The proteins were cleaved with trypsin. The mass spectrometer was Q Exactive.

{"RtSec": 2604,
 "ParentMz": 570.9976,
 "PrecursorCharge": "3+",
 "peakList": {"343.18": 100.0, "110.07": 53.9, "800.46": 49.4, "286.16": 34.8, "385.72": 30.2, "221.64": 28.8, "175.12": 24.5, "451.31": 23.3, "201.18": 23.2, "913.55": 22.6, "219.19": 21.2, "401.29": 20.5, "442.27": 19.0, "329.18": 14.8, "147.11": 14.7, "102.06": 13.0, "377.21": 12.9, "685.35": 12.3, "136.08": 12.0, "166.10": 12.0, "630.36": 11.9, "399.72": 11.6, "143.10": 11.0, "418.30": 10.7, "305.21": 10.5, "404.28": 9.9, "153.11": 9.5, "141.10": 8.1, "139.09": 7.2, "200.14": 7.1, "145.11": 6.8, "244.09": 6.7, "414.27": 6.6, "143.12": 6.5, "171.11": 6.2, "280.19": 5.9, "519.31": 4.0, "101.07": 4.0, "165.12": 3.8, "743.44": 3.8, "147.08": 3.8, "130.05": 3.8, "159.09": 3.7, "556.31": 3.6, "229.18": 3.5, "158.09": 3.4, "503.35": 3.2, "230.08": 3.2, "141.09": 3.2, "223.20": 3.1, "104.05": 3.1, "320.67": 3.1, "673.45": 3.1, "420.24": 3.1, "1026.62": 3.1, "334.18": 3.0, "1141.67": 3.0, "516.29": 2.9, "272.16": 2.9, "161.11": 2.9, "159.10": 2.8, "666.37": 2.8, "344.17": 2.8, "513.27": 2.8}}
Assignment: [iTRAQ8plex]-HENIIGINDIIR (70%); [iTRAQ8plex]-HENIIGINDILR (30%)
Precursor neutral mass: 1709.971 Da
Fragment assignments, assuming the first: y1 175.12; y3 401.29; y5 630.36; y6 743.44; y7 800.46; y8 913.55; y9 1026.62; b1 442.27; b1++ 221.64; b2++ 286.16; b3 685.35; b3++ 343.18; b4++ 399.72; y1-NH3 158.09; b3-H2O++ 334.18; a1 414.27; int(IG-CO) 143.12; int(IG) 171.11; int(ND) 230.08; int(EN) 244.09; immonium E 102.06; immonium H 110.07; tag ion 305.21